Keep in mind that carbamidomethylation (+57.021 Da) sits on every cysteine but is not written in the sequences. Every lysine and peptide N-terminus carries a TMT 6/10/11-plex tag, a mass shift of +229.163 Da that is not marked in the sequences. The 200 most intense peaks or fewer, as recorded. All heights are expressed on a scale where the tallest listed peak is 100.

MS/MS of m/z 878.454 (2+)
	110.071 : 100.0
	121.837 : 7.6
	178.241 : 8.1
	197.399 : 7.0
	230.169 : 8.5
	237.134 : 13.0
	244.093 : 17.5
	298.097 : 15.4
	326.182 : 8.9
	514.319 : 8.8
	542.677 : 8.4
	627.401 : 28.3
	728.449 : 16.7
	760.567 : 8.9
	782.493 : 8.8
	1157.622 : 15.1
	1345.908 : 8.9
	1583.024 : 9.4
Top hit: GNIITWNELCHVA, 85%; something unlisted, 15%
Modifications: only the fixed ones; Formula: C75[13C]4H123N20[15N]O22S; Explained intensity: 78%; Source protein: Activin receptor type-2B (ACVR2B, Q13705); Taxon: Homo sapiens; Cleavage: one end was not made by the enzyme; Stretches of unproven order: G1-I3, W6-E8, L9-C10, H11-A13
Peak labels: 110.071 Imm-H, 230.169 whole tag, 237.134 int(HV), 244.093 int(NE), 298.097 int(CH), 326.182 y3, 514.319 b3, 627.401 b4, 728.449 b5, 1157.622 b8

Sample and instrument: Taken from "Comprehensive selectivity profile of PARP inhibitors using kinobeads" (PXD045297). Sample: Homo sapiens. Digestion of the proteins employed trypsin.